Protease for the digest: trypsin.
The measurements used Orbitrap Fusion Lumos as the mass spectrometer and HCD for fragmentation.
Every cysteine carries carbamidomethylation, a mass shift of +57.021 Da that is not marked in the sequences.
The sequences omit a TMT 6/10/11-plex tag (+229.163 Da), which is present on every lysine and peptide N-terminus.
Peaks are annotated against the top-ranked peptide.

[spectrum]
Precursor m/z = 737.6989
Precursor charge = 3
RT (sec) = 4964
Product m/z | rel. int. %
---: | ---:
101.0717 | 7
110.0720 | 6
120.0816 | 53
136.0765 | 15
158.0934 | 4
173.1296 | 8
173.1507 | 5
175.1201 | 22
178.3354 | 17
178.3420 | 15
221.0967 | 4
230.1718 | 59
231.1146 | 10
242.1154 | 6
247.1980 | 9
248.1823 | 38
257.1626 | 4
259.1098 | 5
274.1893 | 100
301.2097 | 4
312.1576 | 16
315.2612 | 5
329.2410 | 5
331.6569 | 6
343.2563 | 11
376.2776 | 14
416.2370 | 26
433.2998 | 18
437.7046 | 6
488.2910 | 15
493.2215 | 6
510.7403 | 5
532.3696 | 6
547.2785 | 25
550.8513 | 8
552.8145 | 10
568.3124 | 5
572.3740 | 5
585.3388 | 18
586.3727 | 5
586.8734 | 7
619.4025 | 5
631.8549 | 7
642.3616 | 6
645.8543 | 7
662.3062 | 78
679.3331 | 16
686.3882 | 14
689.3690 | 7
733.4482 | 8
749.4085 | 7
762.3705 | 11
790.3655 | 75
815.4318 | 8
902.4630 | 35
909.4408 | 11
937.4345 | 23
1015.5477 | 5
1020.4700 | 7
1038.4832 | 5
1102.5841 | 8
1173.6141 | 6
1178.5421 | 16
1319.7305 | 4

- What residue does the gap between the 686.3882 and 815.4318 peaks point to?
  Observed difference: 129.0436. Matching residue: glutamate (E). Residue mass: 129.0426.

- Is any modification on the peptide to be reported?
  No modification to report.

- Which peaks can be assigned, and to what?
  - y1 +R, 175.1201
- y2 +V, 274.1893
- y4 +VD, 488.2910
- y5 +P, 585.3388
- y6 +T, 686.3882
- y7 +E, 815.4318
- y8 +S, 902.4630
- y9 +I, 1015.5477
- y10 +S, 1102.5841
- y11 +A, 1173.6141
- b1 +A, 301.2097
- b2 +D, 416.2370
- b3 +M, 547.2785
- b4 +D, 662.3062
- b5 +Q, 790.3655
- b6 +F, 937.4345
- b7 +T, 1038.4832
- y1-NH3, 158.0934
- y2-NH3, 257.1626
- y5-NH3, 568.3124
- b7-H2O, 1020.4700
- b9-H2O, 1178.5421
- a5, 762.3705
- a6, 909.4408
- internal PVD, 312.1576
- imm. Q, 101.0717
- imm. F, 120.0816
- cleaved tag, 230.1718

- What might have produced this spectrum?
  ADMDQFTASISETPVDVR 0.99

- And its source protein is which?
  Amyloid beta precursor like protein 2 (APLP2, Q06481, Homo sapiens), residues 570 to 587.